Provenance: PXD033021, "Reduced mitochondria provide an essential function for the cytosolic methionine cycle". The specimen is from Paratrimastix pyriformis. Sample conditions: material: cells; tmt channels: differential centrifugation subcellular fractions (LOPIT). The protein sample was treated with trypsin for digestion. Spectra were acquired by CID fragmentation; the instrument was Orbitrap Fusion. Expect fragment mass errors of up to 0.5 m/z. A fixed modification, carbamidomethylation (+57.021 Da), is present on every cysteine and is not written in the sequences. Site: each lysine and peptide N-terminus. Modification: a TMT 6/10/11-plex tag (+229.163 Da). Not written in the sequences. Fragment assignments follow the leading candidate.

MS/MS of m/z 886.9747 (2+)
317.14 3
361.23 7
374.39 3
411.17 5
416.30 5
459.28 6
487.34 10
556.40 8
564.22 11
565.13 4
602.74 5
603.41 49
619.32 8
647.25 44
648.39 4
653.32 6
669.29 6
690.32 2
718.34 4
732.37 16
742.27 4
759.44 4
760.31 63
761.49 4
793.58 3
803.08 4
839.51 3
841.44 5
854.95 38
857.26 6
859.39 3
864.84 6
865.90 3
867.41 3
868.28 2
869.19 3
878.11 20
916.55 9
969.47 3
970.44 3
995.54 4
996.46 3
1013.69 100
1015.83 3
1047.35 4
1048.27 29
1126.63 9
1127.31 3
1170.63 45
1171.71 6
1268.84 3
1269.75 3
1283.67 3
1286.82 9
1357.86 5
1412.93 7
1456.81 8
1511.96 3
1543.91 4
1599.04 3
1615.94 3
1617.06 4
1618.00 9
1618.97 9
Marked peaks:
ion	m/z
y9	1013.69
b5	760.31
y5	603.41
b9	1170.63
b4	647.25
prec-H2O++	878.11
a5	732.37
y10++	564.22
b3	487.34
y10	1126.63
y8	916.55
y11	1286.82
y13	1456.81
a4	619.32
y3	361.23
b9 isotope	1171.71
b4 isotope	648.39
y6	718.34
y9-H2O	995.54
b5 isotope	761.49
b1	317.14
b2	374.39
b12	1511.96
b6-H2O	839.51
b10	1283.67
Candidates: {"SGLCLPPTDLEVSR": "99%"}
Molecular formula: C73[13C]4H130N19[15N]O25S
Intensity explained: 66%
Bond coverage: 11 of 13
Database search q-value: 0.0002
Protein: ATP-dependent RNA helicase TDRD9 (PAPYR_10848, A0ABQ8U524)
Taxon: Paratrimastix pyriformis
Precursor neutral mass: 1771.935 Da
Order taken from the database: P7-T8, S13-R14